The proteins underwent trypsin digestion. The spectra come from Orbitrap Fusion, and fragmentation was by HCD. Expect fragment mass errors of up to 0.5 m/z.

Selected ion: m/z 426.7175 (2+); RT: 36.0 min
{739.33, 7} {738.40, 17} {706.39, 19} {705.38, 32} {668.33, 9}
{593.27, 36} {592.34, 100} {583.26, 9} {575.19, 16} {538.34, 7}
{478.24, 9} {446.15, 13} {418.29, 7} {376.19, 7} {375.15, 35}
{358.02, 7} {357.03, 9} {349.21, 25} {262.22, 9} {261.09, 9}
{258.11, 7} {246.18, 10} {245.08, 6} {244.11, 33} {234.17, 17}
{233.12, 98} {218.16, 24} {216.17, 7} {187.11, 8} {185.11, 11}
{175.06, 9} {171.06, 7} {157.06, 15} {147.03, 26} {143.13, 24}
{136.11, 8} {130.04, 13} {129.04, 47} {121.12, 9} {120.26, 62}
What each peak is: 147.03 y1 +K, 218.16 y2 +A, 349.21 y3 +M, 478.24 y4 +E, 592.34 y5 +N, 705.38 y6 +I, 261.09 b2 +FI, 375.15 b3 +N, 129.04 y1-H2O, 233.12 a2, 376.19 b3 M+1, 593.27 y5 M+1
Match: FINEMAK (99%)
Chemical formula: C38H61N9O11S
Mass error: -0.8 ppm
Bonds covered: 6 of 6
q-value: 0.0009